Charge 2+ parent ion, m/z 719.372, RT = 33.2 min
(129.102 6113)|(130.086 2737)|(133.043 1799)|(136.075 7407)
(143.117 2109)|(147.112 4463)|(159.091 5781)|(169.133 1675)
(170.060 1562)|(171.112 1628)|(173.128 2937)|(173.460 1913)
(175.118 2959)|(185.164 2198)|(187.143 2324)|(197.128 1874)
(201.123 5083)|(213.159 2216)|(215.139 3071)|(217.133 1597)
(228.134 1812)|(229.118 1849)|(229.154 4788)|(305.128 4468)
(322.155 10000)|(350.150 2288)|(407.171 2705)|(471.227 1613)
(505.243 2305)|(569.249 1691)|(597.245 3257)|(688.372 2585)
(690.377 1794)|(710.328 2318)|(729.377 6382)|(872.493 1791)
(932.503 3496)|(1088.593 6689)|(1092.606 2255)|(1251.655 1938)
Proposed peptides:
1) WYGVELTAENKK | confident
PTMs: none
Molecular formula: C66H100N16O20
Calculated monoisotopic mass: 1436.7300 Da
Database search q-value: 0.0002
Observed mass: 1436.729 Da
Order taken from the database: E5-L6, T7-K11
Fragment assignments:
- y1-H2O, 129.10
- y1-NH3, 130.09
- imm. Y, 136.08
- y1, 147.11
- imm. W, 159.09
- a2, 322.16
- b2, 350.15
- b3, 407.17
- y6, 690.38
- y8, 932.50
- y10, 1088.59
- y11, 1251.66

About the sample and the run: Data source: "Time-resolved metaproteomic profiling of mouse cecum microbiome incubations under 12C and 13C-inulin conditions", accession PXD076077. Digestion: trypsin. Instrument: Orbitrap Fusion (fragmentation by HCD).